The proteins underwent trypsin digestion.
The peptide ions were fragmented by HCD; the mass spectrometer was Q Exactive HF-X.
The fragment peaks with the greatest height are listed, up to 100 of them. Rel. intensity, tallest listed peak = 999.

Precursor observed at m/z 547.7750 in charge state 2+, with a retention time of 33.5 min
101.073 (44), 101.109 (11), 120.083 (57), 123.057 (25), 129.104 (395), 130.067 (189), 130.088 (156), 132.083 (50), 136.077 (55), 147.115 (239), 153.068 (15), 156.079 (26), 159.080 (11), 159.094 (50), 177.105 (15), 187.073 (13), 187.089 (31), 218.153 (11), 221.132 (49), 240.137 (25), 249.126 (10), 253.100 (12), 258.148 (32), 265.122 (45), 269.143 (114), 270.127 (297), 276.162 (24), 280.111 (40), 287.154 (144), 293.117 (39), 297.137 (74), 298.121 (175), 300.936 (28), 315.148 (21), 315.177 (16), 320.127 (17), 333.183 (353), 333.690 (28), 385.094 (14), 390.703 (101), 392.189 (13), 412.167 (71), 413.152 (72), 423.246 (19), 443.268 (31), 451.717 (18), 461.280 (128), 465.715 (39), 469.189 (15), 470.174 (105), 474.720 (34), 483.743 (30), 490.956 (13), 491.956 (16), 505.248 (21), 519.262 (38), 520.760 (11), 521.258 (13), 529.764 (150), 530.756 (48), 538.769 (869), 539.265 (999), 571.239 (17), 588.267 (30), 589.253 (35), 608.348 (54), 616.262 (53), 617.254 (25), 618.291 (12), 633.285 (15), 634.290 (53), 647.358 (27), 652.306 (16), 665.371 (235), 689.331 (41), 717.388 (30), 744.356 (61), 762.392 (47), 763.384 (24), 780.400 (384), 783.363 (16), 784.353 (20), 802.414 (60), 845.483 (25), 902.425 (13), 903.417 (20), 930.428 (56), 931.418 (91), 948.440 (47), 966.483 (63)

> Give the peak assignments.
539.27 parent-NH3++ | 538.77 parent-H2O++ | 129.10 y1-H2O+ | 780.40 y7+ | 333.18 y3+ | 147.12 y1+ | 665.37 y6+ | 298.12 b2-NH3+ | 130.09 y1-NH3+ | 287.15 a2+ | 461.28 y4+ | 470.17 b4-NH3+ | 390.70 y7++ | 297.14 b2-H2O+ | 413.15 b3-NH3+ | 412.17 b3-H2O+ | 966.48 y8+ | 744.36 b6-H2O+ | 120.08 F immonium | 930.43 b8-H2O+ | 608.35 y5+ | 616.26 b5-H2O+ | 159.09 W immonium | 948.44 b8+ | 762.39 y7-H2O+ | 101.07 a1+ | 465.72 b8-H2O++ | 474.72 b8++ | 258.15 y2-H2O+ | 443.27 y4-H2O+ | 483.74 y8++ | 647.36 y6-H2O+ | 276.16 y2+ | 315.15 b2+ | 320.13 internal N(+0.98)GF | 469.19 b4-H2O+ | 187.07 internal GE | 159.08 internal GE-CO | 101.11 K immonium

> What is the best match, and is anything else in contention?
1) QWN(+0.98)GFKGEK 0.99

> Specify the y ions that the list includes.
y1, y2, y3, y4, y5, y6, y7 and y8.